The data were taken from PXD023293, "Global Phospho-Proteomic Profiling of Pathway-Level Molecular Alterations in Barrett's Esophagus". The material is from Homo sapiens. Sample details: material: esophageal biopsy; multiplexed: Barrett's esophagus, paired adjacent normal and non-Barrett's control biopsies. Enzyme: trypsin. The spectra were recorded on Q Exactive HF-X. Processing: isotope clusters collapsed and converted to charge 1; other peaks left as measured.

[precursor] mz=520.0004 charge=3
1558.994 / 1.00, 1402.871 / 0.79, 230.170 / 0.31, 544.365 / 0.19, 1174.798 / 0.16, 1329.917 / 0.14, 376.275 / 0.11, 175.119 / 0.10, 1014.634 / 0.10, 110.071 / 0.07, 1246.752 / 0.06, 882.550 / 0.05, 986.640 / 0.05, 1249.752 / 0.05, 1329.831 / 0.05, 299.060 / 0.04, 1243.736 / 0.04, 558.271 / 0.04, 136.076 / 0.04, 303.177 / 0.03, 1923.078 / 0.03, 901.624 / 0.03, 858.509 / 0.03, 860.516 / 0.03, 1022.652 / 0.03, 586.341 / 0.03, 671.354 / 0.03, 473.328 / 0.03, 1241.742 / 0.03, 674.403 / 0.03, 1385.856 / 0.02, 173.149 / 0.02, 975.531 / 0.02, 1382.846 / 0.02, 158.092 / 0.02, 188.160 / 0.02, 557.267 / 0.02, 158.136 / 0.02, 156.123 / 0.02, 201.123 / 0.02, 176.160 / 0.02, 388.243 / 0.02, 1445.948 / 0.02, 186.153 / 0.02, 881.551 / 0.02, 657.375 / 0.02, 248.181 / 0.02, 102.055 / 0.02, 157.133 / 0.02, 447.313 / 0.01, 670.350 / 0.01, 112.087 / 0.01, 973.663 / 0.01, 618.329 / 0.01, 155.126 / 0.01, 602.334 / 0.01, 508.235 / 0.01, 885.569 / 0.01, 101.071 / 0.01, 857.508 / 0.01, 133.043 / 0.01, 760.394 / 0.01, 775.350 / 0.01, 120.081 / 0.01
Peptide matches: {"[Acetyl]-ADK[TMT6plex]AK[TMT6plex]PAK[TMT6plex]": "fairly high, 90%"}
Mods: acetylation on the N-terminus, a TMT 6/10/11-plex tag on K3, a TMT 6/10/11-plex tag on K5 and a TMT 6/10/11-plex tag on K8 | Formula: C62[13C]12H127N14[15N]3O18 | Monoisotopic mass: 1556.9859 Da | Intensity explained: 23% | Protein's organism: Homo sapiens | Measured neutral mass: 1556.979 Da | Order not fixed by the main ion series: A1-D2
Peaks accounted for: 376.275 is y1, 447.313 is y2, 544.365 is y3, 901.624 is y4, 1329.917 is y6, 586.341 is b3, 657.375 is b4, 1014.634 is b5, 986.640 is a5, 230.170 is whole tag